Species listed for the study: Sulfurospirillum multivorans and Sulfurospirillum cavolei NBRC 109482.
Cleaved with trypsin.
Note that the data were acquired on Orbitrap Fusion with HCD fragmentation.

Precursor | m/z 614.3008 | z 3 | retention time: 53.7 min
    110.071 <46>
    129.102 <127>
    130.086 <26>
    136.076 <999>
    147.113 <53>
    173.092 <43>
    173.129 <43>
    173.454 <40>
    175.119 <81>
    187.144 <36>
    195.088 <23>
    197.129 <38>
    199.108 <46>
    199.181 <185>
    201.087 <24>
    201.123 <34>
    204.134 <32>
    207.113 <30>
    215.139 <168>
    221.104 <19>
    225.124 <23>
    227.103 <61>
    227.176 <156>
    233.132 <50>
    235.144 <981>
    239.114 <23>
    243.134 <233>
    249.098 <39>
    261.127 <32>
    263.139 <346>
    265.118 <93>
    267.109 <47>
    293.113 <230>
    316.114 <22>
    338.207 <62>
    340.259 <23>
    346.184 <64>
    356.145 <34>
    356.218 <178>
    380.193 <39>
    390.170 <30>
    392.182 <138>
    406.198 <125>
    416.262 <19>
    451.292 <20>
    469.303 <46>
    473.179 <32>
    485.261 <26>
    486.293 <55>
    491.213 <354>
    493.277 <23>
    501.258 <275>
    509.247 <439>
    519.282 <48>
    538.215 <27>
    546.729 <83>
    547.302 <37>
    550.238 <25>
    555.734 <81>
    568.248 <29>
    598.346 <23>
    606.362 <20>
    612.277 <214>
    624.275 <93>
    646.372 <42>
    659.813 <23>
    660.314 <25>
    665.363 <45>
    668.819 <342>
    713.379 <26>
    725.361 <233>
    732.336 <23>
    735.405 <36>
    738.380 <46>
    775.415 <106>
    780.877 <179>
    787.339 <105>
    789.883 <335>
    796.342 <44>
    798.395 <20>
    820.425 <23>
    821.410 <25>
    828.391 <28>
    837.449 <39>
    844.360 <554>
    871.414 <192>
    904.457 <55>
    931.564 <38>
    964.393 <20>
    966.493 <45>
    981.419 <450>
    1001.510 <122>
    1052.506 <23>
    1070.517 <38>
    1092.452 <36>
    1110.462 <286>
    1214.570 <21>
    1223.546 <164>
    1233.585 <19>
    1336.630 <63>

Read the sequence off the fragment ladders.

The precursor has m/z 614.3008 and charge 3+, which gives a neutral mass of 1839.881 Da.

y-ion series, C-terminus onward, starting at 19.018 (water plus a proton):
y1 175.119: +156.101 = R
y3 346.184: +171.065 = a gap that fits G + N (order open)
y4 509.247: +163.063 = Y
y5 624.275: +115.028 = D
y6 787.339: +163.064 = Y
y7 844.360: +57.021 = G
y8 981.419: +137.059 = H
y9 1110.462: +129.043 = E
y10 1223.546: +113.084 = L/I
y11 1336.630: +113.084 = L/I
Step from the final y ion to the whole peptide (MH+): 504.26 = a gap (residues unknown)

b series read N-terminus first; origin at a proton (1.007):
b2 263.139: +262.132 = a gap that fits V + Y (order open)
b3 392.182: +129.043 = E

Between the cleavages of b 392.182 and y 1336.630, by the precursor mass: 113.08 = L/I

What the steps support is [262.132]ELLLEHGYDY[171.065]R; they leave the rest open. Leu and Ile weigh the same, so both are written L.

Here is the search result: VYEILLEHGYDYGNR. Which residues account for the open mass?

VY accounts for the 262.132 gap (calc. 262.132).
GN accounts for the 171.065 gap (calc. 171.064).
Its calculated mass is 1839.879 Da, and the precursor gives 1839.881.

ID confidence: high, 99%
Fragment matches: immonium H 110.07, immonium Y 136.08, y1 175.12, HG internal 195.09, IL-CO internal 199.18, EI-CO internal 215.14, EI-H2O internal 225.12, IL internal 227.18, a2 235.14, EH-CO internal 239.11, EI internal 243.13, EH-H2O internal 249.10, b2 263.14, YE-CO internal 265.12, EH internal 267.11, YE internal 293.11, EIL-H2O internal 338.21, ILL internal 340.26, y3 346.18, EIL internal 356.22, LEH internal 380.19, b3 392.18, YEI internal 406.20, EILL internal 469.30, HGYD internal 473.18, y8^2 491.21, LLEH internal 493.28, y4 509.25, YEIL internal 519.28, y9-H2O^2 546.73, y9^2 555.73, y10^2 612.28, y5 624.28, y11-H2O^2 659.81, y11-H2O^2 isotope 660.31, y11^2 668.82, y12^2 725.36, y13-H2O^2 780.88, y6 787.34, y13^2 789.88, y7 844.36, y14^2 871.41, y8-NH3 964.39, y8 981.42, y9-H2O 1092.45, y9 1110.46, y10 1223.55, y11 1336.63